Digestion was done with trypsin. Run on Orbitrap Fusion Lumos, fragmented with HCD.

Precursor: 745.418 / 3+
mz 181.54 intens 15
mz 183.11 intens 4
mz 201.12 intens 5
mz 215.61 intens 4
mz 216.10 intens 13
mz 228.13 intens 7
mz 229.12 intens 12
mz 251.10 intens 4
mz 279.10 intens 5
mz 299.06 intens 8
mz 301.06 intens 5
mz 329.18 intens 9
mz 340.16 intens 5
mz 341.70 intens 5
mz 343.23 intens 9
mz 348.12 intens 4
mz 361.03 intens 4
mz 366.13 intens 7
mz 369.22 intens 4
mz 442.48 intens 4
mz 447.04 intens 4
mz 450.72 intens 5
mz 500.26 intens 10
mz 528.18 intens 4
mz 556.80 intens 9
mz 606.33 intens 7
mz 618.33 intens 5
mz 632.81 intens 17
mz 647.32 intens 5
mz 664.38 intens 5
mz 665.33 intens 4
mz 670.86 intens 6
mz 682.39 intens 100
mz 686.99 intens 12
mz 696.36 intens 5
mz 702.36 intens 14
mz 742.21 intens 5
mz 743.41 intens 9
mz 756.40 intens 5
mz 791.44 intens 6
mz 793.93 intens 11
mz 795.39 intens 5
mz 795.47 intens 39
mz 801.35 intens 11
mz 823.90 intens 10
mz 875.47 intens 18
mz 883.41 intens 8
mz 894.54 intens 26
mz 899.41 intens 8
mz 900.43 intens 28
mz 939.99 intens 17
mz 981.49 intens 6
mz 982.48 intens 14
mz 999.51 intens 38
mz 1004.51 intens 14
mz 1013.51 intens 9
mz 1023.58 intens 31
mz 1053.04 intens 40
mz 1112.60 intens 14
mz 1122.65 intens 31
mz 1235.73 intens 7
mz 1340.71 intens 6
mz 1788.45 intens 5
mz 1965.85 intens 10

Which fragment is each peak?
343.23 y3 +PVK
682.39 y6 +PNQ
341.70 y6^2
795.47 y7 +L
894.54 y8 +V
1023.58 y9 +E
1122.65 y10 +V
1235.73 y11 +I
216.10 b2 +TN
329.18 b3 +I
999.51 b9
1112.60 b10 +I
1340.71 b12 +VE
883.41 b8-17
981.49 b9-18
982.48 b9-17
201.12 VE-28 internal
228.13 NI internal
229.12 VE internal
340.16 PNQ internal

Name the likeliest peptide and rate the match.
TNILNSEQVIVEVLPNQPVK
Est. probability: 0.99
Other contenders: none found

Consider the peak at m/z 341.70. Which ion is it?
The identity of the m/z 341.70 peak is y6^2: the last 6 residues (PNQPVK), charge 2+.